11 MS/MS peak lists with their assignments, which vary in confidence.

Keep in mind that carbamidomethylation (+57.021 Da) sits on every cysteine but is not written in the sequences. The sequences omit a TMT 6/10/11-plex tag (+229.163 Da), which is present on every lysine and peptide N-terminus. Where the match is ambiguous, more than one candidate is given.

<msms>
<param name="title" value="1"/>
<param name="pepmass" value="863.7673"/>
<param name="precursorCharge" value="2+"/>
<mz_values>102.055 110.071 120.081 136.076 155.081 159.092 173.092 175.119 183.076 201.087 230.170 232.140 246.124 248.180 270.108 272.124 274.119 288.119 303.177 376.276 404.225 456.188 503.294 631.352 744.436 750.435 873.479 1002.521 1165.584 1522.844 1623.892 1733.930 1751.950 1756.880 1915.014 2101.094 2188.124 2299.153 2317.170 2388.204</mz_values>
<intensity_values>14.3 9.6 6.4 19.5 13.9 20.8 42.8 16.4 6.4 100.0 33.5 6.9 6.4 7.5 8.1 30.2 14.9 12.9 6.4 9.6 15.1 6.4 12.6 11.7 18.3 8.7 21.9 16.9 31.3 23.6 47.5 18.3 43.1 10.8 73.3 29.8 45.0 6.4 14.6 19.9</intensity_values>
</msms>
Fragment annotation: none made
Best match: not identified
Observed mass: 1725.520 Da

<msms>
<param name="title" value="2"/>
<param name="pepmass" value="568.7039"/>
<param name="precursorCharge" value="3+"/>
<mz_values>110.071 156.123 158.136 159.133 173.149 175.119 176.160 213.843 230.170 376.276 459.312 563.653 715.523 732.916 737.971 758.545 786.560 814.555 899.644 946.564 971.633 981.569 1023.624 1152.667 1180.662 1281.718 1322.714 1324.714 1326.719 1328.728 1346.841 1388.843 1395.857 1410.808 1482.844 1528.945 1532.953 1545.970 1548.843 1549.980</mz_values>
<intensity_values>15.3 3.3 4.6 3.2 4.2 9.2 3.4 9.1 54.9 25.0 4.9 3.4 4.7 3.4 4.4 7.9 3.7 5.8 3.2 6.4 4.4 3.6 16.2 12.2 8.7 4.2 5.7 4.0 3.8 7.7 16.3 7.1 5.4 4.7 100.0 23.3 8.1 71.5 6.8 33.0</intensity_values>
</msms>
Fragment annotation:
mz,ion
376.276,y1
758.545,y4
946.564,b4
230.170,tag ion
Best match: EKTELLRK [0.40]; or none of these [0.60]
Observed mass: 1703.090 Da

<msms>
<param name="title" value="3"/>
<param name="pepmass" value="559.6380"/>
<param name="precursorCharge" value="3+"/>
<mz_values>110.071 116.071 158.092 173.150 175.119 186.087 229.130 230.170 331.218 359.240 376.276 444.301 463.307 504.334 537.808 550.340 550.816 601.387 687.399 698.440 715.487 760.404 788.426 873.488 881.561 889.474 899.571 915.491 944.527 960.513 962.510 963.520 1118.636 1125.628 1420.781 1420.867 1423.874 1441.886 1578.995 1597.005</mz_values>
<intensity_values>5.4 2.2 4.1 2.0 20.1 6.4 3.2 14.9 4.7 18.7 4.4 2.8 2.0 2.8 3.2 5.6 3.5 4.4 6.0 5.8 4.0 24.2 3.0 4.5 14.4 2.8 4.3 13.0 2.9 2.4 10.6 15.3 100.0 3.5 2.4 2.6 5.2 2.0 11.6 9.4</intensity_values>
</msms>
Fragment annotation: none made
Best match: unknown
Observed mass: 1675.892 Da

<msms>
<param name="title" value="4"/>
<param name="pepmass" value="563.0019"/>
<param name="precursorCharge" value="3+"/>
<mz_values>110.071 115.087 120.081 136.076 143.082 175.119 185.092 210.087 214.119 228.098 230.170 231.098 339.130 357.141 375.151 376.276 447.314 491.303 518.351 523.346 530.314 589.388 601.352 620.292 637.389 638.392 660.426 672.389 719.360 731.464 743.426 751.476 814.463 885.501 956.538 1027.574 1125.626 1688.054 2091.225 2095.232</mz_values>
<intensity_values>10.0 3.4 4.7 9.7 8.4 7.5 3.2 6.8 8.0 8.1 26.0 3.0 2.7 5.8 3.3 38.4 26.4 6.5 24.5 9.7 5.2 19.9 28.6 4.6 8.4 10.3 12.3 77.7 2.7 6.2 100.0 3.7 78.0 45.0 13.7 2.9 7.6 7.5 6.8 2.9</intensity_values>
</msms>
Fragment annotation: none made
Best match: unknown
Observed mass: 1685.984 Da

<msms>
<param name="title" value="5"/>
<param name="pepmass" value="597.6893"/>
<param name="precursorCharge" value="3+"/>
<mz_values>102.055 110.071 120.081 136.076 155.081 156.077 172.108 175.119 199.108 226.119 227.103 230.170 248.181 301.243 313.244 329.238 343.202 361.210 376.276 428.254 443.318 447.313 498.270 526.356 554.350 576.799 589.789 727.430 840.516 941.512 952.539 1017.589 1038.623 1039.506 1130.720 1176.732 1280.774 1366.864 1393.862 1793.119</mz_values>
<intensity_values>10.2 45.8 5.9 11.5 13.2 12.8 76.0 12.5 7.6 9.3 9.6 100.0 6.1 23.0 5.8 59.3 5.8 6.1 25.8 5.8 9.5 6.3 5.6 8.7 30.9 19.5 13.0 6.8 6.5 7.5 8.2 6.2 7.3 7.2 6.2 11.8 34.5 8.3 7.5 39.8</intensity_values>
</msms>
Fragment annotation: none made
Best match: unassigned
Observed mass: 1790.046 Da

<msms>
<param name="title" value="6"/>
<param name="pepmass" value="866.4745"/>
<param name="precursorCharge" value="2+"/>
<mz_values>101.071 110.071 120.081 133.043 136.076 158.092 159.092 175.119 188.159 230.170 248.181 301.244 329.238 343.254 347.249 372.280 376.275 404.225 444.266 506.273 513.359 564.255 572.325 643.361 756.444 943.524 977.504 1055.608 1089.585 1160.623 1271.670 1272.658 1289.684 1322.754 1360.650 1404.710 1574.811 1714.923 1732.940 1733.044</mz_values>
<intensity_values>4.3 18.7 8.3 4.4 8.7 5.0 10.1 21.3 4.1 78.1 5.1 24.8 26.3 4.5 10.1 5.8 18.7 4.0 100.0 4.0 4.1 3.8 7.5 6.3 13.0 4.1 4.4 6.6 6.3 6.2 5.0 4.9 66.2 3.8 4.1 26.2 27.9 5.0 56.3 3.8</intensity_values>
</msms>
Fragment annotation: none made
Best match: unassigned
Observed mass: 1730.934 Da

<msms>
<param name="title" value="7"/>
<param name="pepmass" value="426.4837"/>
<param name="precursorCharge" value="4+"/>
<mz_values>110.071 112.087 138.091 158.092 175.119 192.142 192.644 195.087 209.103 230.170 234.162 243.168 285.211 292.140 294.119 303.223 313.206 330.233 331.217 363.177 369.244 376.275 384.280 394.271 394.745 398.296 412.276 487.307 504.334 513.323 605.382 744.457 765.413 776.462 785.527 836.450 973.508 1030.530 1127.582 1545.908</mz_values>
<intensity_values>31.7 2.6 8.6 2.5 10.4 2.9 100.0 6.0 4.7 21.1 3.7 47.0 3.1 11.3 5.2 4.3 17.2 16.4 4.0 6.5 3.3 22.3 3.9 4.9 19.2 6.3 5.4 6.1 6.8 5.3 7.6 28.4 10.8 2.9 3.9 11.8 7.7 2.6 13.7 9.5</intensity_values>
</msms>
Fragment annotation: none made
Best match: unknown
Observed mass: 1701.906 Da

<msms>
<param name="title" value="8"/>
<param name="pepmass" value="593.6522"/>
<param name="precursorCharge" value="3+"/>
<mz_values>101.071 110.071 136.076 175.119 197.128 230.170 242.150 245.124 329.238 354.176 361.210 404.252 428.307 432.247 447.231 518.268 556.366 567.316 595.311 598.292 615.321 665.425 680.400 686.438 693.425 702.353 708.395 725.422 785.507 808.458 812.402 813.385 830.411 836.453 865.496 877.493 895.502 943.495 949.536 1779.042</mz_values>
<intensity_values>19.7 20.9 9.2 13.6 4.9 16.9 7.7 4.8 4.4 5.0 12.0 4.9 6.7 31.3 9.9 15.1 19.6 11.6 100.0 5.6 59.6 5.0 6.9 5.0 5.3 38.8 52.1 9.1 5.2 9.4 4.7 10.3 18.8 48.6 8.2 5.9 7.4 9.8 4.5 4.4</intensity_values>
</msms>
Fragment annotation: none made
Best match: unknown
Observed mass: 1777.935 Da

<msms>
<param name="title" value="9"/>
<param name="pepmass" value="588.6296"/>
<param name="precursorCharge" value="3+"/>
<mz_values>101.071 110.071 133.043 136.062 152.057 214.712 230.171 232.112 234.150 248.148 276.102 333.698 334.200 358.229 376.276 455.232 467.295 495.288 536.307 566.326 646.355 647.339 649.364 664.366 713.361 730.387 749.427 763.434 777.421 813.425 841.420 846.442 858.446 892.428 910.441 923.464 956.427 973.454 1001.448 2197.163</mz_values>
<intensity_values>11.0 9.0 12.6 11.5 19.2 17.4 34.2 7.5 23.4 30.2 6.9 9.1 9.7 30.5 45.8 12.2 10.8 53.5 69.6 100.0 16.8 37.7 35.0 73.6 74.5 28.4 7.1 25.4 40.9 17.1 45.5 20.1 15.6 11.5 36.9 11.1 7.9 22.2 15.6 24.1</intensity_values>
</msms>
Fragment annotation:
mz,ion
376.276,y1
536.307,y2
664.366,y3
763.434,y4
923.464,y5
358.229,b1
495.288,b2
248.148,b2^2
566.326,b3
713.361,b4
841.420,b5
1001.448,b6
646.355,y3-H2O
647.339,y3-NH3
649.364,b4-CH4SO
777.421,b5-CH4SO
467.295,a2
813.425,a5
973.454,a6
276.102,internal M[Oxidation]Q
101.071,Q immonium
110.071,H immonium
133.043,C(cam) immonium
230.171,tag ion
Best match: QHAM[Oxidation]QCVQCK [0.99]
Mass error: -0.7 ppm | Protein: Four and a half LIM domains protein 2 (FHL2, Q14192) | Location: 157-166 | Taxon: Homo sapiens | Observed mass: 1762.867 Da

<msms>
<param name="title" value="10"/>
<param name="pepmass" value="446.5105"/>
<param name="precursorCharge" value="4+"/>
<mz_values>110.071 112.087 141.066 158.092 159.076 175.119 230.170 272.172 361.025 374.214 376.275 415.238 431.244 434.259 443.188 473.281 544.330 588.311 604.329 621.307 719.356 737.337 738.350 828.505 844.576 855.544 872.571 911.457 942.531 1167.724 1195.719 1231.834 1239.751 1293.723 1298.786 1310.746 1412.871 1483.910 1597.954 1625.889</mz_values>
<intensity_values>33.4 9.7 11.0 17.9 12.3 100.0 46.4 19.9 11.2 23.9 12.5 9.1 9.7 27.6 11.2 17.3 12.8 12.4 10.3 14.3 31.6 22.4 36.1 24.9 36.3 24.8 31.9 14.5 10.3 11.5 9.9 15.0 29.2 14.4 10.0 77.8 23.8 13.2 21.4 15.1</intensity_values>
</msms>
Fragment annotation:
mz,ion
175.119,y1
374.214,y3
473.281,y4
588.311,y5
911.457,y8
872.571,b3
1195.719,b6
1310.746,b7
158.092,y1-NH3
855.544,b3-NH3
1293.723,b7-NH3
844.576,a3
1167.724,a6
112.087,R-NH3 immonium
230.170,tag ion
Best match: RKEPPEDVAQR [0.99]
Mass error: -1.4 ppm | Protein: tRNA (guanine(26)-N(2))-dimethyltransferase (TRMT1, Q9NXH9) | Location: 587-597 | Taxon: Homo sapiens | Observed mass: 1782.013 Da

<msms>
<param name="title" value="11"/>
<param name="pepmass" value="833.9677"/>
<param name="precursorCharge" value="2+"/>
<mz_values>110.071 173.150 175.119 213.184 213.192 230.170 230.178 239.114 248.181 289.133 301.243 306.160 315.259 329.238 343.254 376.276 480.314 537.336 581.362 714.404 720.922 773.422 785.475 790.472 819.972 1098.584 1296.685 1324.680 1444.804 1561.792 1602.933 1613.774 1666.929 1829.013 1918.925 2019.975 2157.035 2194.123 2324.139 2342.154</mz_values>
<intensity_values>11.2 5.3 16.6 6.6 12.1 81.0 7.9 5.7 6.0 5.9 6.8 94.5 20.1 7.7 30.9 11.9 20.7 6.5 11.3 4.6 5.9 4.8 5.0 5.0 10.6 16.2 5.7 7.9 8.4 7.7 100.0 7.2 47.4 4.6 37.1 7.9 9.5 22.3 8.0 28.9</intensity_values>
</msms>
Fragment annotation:
mz,ion
376.276,y1
329.238,b1
714.404,b4
790.472,y5-CH4SO
301.243,a1
1666.929,parent
230.170,tag ion
Best match: VQEQVM[Oxidation]MTVK [0.55]; or VQEQVMM[Oxidation]TVK [0.35]
The peaks do not settle the modification site.
Protein: Plakophilin-1 (PKP1, Q13835) | Location: 41-50 | Taxon: Homo sapiens | Observed mass: 1665.921 Da

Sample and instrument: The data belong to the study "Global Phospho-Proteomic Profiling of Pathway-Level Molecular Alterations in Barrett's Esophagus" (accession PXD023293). The sample is from Homo sapiens. Protein digestion was performed with trypsin. The instrument in this experiment was Q Exactive HF-X. Multiply charged fragments may be listed at their singly charged m/z, since the data were charge-deconvoluted.